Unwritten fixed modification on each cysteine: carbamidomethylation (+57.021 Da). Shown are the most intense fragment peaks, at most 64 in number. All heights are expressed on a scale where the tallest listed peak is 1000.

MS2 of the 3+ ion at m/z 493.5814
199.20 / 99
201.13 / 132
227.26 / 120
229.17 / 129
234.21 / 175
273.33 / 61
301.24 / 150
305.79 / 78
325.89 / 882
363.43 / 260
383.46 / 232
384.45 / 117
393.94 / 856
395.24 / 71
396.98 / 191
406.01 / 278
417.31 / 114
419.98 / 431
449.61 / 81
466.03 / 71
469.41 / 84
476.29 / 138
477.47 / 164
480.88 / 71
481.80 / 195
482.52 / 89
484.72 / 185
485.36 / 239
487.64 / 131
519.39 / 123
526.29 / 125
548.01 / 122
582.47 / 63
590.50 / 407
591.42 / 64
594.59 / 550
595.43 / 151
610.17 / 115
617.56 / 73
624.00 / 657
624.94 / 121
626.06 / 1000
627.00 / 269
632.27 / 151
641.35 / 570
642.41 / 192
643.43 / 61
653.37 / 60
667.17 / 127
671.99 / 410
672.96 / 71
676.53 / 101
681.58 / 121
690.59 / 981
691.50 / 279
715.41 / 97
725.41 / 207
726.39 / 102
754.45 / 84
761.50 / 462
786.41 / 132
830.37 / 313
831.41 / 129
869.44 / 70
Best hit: VERPQDIDMFTK
Posterior probability: 99%
Modifications: none; Theoretical neutral mass: 1477.7235 Da; Error: -0.8 ppm; Share of listed intensity explained: 35%; Cleavages seen: 9 of 11; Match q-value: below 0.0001; Residues whose order the peaks leave open: P4-Q5, F10-T11
Explained peaks: a2 = 201.13; b2 = 229.17; b5 2+ = 305.79; b6 2+ = 363.43; y3 = 395.24; b7 2+ = 419.98; b8 2+ = 477.47; y4 = 526.29; y9 2+ = 548.01; a5 = 582.47; b5 = 610.17; y10 2+ = 626.06; y5 = 641.35; y5 isotope = 642.41; b11 2+ = 667.17; y11 2+ = 690.59; b6 = 725.41; b6 isotope = 726.39; y6 = 754.45; y7 = 869.44

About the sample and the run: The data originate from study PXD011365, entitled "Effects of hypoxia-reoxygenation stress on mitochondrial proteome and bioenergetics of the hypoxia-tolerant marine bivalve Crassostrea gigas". The specimen is from Magallana gigas. Conditions of this sample: material: gill mitochondria; extract: phosphoprotein-enriched mitochondrial proteins. Protein digestion was performed with trypsin. Fragment masses are of low resolution, good to about 0.5 m/z.